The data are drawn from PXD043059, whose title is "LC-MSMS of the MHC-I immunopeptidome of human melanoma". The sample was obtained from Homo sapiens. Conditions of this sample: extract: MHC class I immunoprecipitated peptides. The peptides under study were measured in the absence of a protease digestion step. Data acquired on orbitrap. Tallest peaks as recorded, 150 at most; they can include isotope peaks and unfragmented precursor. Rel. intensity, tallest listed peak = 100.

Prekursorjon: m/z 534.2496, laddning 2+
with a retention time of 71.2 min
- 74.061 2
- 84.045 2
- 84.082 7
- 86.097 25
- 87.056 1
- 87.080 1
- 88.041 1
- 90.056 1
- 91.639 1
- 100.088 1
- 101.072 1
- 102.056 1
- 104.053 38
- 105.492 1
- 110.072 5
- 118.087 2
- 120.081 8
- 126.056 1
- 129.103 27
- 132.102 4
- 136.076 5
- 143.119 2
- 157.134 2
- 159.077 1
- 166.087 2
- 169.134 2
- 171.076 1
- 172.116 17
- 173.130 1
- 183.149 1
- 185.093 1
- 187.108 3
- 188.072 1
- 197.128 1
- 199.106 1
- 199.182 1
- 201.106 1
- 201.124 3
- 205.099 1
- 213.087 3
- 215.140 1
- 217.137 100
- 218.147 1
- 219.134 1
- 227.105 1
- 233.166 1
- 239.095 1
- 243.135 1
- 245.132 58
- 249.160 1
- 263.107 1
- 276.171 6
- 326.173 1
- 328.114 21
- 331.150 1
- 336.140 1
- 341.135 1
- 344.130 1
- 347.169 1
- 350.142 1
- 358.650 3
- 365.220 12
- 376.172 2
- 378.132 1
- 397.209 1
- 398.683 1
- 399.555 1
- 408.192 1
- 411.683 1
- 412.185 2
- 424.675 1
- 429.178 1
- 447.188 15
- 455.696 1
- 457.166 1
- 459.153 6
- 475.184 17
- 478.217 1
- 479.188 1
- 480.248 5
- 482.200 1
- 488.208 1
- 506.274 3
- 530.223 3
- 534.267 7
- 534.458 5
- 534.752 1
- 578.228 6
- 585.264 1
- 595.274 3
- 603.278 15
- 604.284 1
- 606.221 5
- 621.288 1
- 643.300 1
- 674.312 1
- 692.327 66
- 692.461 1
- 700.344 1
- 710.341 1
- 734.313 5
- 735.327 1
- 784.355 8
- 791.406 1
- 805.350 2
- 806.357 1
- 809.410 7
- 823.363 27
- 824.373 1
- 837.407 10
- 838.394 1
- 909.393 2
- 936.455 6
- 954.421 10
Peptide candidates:
- MLMPDDFKA	very strong, 99%
Modified residues: none
Elemental formula: C47H74N10O14S2
Precursor mass error: +1.8 ppm
Intensity explained: 68%
Bond coverage: 8 of 8
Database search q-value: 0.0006
Order taken from the database: none
Assignments:
84.082	imm K-NH3
86.097	imm L/I
88.041	imm D
90.056	y1
104.053	imm M
120.081	imm F
185.093	PD-CO internal
201.124	y2-NH3
213.087	PD internal
217.137	a2
218.147	y2
245.132	b2
276.171	FK internal
328.114	PDD internal
344.130	MPD internal
365.220	y3
376.172	b3
378.132	DDF internal
412.185	y7++
459.153	MPDD internal
475.184	PDDF internal
480.248	y4
595.274	y5
603.278	PDDFK internal
604.284	PDDFK internal isotope
674.312	y6-H2O
692.327	y6
805.350	y7-H2O
806.357	y7-H2O isotope
823.363	y7
824.373	y7 isotope
936.455	y8